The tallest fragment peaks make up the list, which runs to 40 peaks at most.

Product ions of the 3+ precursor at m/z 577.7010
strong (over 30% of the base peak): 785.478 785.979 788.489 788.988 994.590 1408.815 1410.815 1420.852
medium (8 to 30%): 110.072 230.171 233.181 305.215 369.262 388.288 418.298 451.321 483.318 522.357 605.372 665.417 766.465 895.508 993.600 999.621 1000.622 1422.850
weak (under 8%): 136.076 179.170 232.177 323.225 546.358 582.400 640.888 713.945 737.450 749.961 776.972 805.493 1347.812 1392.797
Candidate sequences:
* [TMTpro]-K[TMTpro]VETE[Methyl]AK[TMTpro] (prob. 90%)
PTMs: a TMTpro tag on the N-terminus, a TMTpro tag on K1, methylation on E5 and a TMTpro tag on K7 | Formula: C59[13C]21H138N12[15N]6O22 | Theoretical neutral mass: 1730.0760 Da | Error: +3.0 ppm | Bonds covered: 6 of 6 | Protein: Structural maintenance of chromosomes protein 1A (SMC1A, Q14683) | Protein positions: 414-420 | Protein's organism: Homo sapiens
What each peak is:
intact tag: 305.215
b1++: 369.262
y1: 451.321
b3++: 483.318
y2: 522.357
b5++: 605.372
b6++: 640.888
y3: 665.417
y4: 766.465
y5: 895.508

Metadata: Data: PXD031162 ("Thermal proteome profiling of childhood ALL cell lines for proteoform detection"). Species: Homo sapiens. Recorded for this sample: material: cells; health: childhood B cell precursor acute lymphoblastic leukemia; extract: soluble protein after heat treatment; fraction: 55. The enzyme used for digestion was trypsin. Run on Q Exactive HF, fragmented with HCD.